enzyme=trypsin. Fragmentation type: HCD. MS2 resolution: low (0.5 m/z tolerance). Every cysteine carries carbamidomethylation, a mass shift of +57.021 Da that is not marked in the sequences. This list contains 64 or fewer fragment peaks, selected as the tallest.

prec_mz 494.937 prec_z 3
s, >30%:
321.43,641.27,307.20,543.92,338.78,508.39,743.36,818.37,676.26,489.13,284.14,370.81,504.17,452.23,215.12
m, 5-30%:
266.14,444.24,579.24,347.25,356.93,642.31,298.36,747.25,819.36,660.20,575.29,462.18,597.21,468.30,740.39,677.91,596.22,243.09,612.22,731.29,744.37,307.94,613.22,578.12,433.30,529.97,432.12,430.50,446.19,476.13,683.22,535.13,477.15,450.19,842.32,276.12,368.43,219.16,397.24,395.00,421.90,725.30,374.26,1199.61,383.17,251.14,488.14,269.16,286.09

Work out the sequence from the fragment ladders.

The 3+ precursor at m/z 494.937 corresponds to a neutral mass of 1481.789 Da.

Start at 19.018 (water plus a proton) and follow the y series from the C-terminus:
y2 284.14: +265.12 = a gap that may be H + K/Q (this step gives no order)
y3 397.24: +113.10 = L/I
y4 468.30: +71.06 = A
y5 596.22: +127.92 = K/Q
y6 743.36: +147.14 = F
y7 842.32: +98.96 = V
MH+ minus the last y ion: 640.48 = a gap of unknown composition

b ladder from the N-terminus, baseline proton = 1.007:
b2 286.09: +285.08 = a gap that may be E + R, or V + W (this step gives no order)
b3 433.30: +147.21 = F
b4 504.17: +70.87 = A
b5 641.27: +137.10 = H
b6 740.39: +99.12 = V
b 1199.61: +459.22 = a gap of unknown composition
Last b ion to whole peptide (MH+, less water): 265.18 = a gap that may be H + K/Q (this step gives no order)

Partial sequence: [gap 285.08]FAHVF(K/Q)AL[gap 265.12]. Each L may be isoleucine.

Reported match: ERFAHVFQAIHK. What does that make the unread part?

285.08: ER, 285.144 by calculation
265.12: HK, 265.154 by calculation
Peptide mass: 1481.789 Da (calculated).

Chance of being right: 0.99
Ions assigned:
y2-18 266.14
b2-17 269.16
y2 284.14
b2 286.09
b5^2 321.43
b6^2 370.81
y3 397.24
y7^2 421.90
b3 433.30
b7^2 444.24
y4-18 450.19
y11^3 452.23
y4 468.30
precursor-18^3 489.13
b4 504.17
b8^2 508.39
b9^2 543.92
y5-17 579.24
y5 596.22
b5 641.27
b5 iso1 642.31
b6 740.39
y6 743.36
y6 iso1 744.37
y7 842.32
b10 1199.61